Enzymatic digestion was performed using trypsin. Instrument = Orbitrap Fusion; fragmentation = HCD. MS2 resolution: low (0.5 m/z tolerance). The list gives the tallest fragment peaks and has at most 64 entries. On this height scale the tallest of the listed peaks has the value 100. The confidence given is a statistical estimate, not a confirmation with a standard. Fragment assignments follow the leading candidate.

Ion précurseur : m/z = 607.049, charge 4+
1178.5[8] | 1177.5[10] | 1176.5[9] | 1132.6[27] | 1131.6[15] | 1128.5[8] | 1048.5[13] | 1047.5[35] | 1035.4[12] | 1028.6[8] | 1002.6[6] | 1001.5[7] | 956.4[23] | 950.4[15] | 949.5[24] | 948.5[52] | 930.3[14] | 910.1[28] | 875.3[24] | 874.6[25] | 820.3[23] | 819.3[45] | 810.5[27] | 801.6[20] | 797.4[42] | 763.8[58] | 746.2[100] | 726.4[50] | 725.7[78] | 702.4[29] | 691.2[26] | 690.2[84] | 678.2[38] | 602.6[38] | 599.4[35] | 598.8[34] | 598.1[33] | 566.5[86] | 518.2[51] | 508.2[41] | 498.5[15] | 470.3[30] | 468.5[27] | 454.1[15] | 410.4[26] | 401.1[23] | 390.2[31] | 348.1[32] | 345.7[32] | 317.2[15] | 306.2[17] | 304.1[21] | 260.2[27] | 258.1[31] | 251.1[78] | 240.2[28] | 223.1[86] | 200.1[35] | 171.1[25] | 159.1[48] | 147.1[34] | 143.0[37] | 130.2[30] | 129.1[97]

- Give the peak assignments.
  y3 390.2
y4 518.2
y5++ 317.2
y6++ 345.7
y7 819.3
y7++ 410.4
y8 948.5
y9 1047.5
y10 1176.5
y12++ 746.2
y13++ 810.5
y14++ 874.6
y15++ 910.1
y19+++ 725.7
b2 251.1
b5 508.2
b7 678.2
b9++ 468.5
y8-H2O 930.3
y13-H2O++ 801.6
a2 223.1
b3-H2O or b6++ 304.1
y6 or b12++ 690.2
parent-H2O++++ 602.6
immonium W 159.1
y7 isotope 820.3
y8 isotope 949.5
y9 isotope 1048.5

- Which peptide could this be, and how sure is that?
  HLAGEVAKEWQEVEEGDKSQR, firm

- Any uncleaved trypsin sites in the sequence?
  2: after K8 and K18.

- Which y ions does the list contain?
  y3, y4, y5, y6, y7, y8, y9, y10, y12, y13, y14, y15 and y19.